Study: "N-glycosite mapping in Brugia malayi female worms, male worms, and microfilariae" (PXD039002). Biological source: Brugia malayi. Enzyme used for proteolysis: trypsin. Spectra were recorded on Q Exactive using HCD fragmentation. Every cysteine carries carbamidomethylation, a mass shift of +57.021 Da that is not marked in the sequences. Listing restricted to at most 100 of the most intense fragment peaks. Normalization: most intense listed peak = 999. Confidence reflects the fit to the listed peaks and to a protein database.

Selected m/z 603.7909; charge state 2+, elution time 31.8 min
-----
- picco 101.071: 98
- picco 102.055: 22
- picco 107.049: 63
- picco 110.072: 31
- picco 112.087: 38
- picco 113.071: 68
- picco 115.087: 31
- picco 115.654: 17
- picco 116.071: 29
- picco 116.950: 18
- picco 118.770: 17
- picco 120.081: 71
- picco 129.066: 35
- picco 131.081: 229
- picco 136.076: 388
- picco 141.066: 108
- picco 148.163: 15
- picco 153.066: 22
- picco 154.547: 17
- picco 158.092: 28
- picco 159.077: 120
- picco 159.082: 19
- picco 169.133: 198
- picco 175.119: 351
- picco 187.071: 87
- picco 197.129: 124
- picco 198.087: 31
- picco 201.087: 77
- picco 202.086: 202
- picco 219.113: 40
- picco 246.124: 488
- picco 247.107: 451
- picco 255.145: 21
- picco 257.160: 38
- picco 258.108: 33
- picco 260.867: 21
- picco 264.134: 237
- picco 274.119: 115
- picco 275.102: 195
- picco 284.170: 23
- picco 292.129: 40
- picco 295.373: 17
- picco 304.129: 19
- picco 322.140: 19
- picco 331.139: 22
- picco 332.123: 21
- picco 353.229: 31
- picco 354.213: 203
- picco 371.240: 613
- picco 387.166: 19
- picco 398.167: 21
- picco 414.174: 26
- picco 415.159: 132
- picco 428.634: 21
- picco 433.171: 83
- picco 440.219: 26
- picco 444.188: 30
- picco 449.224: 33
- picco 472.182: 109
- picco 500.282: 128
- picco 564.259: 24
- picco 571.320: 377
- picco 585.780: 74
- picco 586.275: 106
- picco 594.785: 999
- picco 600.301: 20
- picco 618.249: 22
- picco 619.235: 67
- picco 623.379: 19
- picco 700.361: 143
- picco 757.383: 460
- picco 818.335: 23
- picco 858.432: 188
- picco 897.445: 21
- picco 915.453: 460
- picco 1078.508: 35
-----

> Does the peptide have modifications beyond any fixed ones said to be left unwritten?
Negative.

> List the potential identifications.
QYGTGEAEPVR
Certainty: secure
Other candidates: none close

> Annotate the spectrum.
a1	101.071
imm(E)	102.055
imm(R-17)	112.087
int. GT-28	131.081
imm(Y)	136.076
int. GT-18	141.066
y1-17	158.092
int. GT	159.077
int. PV-28	169.133
y1	175.119
int. GE	187.071
int. PV	197.129
int. EA	201.087
y2-17	257.160
int. GEA	258.108
a2	264.134
b2-18	274.119
b2-17	275.102
b2	292.129
int. YGT-18	304.129
int. YGT	322.140
b3-18	331.139
b3-17	332.123
y3-18	353.229
y3-17	354.213
y3	371.240
b4-17	433.171
y9-18(2+)	449.224
y4	500.282
y5	571.320
parent-18(2+)	594.785
b6-18	618.249
b6-17	619.235
y6	700.361
y7	757.383
b8-18	818.335
y8	858.432
y9-18	897.445
y9	915.453
y10	1078.508

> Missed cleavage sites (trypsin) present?
Missed sites: 0.

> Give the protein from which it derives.
UNC-52/Perlecan, putative (Bm8494, A0A4E9FES7), residues 1963 to 1973; number of other genes with the same peptide: 1.

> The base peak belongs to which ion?
The peak at m/z 594.785 is assigned to parent-18(2+), which represents the whole peptide after loss of water.